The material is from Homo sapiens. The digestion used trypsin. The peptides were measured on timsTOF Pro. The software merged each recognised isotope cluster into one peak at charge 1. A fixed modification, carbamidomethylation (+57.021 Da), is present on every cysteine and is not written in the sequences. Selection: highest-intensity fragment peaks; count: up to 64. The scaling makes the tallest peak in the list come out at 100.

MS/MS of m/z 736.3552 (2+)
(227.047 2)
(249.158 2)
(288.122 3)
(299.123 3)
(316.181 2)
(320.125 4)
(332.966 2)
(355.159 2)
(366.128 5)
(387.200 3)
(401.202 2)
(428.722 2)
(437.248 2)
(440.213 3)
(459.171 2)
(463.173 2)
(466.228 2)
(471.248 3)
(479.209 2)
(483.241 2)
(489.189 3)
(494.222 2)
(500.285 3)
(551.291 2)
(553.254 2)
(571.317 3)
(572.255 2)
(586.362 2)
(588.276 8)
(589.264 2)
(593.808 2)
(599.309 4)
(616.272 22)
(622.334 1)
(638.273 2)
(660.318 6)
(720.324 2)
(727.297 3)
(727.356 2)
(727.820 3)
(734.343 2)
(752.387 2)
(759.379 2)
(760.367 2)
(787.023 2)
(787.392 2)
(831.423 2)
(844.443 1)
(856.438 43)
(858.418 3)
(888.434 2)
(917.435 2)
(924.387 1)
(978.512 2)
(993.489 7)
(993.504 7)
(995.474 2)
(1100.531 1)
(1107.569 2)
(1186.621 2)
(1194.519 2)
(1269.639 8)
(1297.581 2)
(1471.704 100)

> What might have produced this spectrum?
{"SDYIHPVCLPDR": "99%"}

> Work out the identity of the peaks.
387.200 is y3 | 500.285 is y4 | 660.318 is y5 | 759.379 is y6 | 856.438 is y7 | 428.722 is y7 2+ | 993.489 is y8 | 1269.639 is y10 | 366.128 is b3 | 479.209 is b4 | 616.272 is b5 | 1297.581 is b11 | 588.276 is a5 | 727.356 is precursor-H2O 2+ | 1471.704 is precursor